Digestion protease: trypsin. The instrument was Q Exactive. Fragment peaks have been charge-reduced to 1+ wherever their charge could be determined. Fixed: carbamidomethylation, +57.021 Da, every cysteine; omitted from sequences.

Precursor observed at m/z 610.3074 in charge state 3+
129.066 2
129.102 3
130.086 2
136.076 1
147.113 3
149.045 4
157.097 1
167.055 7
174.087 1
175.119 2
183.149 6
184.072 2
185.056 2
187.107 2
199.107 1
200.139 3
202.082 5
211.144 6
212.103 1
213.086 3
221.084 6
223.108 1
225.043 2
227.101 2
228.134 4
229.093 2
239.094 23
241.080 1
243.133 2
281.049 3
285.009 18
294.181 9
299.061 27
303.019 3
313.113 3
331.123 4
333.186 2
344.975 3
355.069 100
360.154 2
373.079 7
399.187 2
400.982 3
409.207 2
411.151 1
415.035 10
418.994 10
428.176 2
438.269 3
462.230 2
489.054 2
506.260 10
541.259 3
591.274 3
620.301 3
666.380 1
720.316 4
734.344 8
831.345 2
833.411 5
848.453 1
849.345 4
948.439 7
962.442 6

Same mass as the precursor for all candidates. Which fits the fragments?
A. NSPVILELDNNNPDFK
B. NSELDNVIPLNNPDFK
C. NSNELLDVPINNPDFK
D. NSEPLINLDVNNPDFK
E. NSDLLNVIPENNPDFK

D, i.e. NSEPLINLDVNNPDFK. Looking at matched b and y ions, we get 7 for A, 8 for B, 7 for C, 12 for D and 7 for E.

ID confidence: 99%
What each peak is: y(1)-H2O = 129.102 | y(1)-NH3 = 130.086 | y(1) = 147.113 | a(2) = 174.087 | b(2)-H2O = 184.072 | b(2)-NH3 = 185.056 | b(2) = 202.082 | y(2) = 294.181 | b(3)-H2O = 313.113 | b(3) = 331.123 | y(3) = 409.207 | b(4)-NH3 = 411.151 | b(4) = 428.176 | y(4) = 506.260 | b(5) = 541.259 | y(5) = 620.301 | y(6) = 734.344 | y(7) = 833.411 | y(8) = 948.439